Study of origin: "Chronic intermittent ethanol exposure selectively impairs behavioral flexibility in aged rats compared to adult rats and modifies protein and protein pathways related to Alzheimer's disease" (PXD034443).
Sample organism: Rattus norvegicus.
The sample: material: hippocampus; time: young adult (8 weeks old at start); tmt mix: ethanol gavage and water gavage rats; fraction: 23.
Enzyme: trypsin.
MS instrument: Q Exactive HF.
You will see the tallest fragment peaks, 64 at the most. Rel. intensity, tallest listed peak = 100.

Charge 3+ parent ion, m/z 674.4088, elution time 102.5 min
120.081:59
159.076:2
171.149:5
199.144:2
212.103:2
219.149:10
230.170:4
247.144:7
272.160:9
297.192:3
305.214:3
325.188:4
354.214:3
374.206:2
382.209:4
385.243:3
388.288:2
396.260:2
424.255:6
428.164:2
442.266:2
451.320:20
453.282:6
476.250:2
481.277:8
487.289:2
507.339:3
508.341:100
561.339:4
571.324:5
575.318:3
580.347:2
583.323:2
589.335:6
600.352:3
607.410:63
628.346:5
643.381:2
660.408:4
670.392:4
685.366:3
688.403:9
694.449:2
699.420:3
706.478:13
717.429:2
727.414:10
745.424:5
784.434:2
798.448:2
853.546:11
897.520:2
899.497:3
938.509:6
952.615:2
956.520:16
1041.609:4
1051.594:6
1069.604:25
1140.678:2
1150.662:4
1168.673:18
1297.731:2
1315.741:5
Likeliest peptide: TGLLGFVGPGGLVFVVGK[+304.2071]
Probability: 99%
Mods: a TMTpro tag on K18 | Monoisotopic mass: 2020.2046 Da | Bonds covered: 15 of 17 | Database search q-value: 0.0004 | Organism: Rattus norvegicus | Precursor neutral mass: 2020.205 Da | Order not fixed by the main ion series: T1-G2, P9-G10
Peak labels:
451.320 → y1
508.341 → y2
607.410 → y3
706.478 → y4
853.546 → y5
952.615 → y6
159.076 → b2
272.160 → b3
385.243 → b4
442.266 → b5
589.335 → b6
688.403 → b7
745.424 → b8
899.497 → b10
956.520 → b11
1069.604 → b12
1168.673 → b13
1315.741 → b14
424.255 → b5-H2O
571.324 → b6-H2O
670.392 → b7-H2O
727.414 → b8-H2O
938.509 → b11-H2O
1051.594 → b12-H2O
1150.662 → b13-H2O
1297.731 → b14-H2O
561.339 → a6
660.408 → a7
717.429 → a8
1041.609 → a12
1140.678 → a13
171.149 → internal VV-CO
199.144 → internal VV
212.103 → internal GPG
219.149 → internal FV-CO
247.144 → internal FV
325.188 → internal PGGL
120.081 → Imm-F
305.214 → tag ion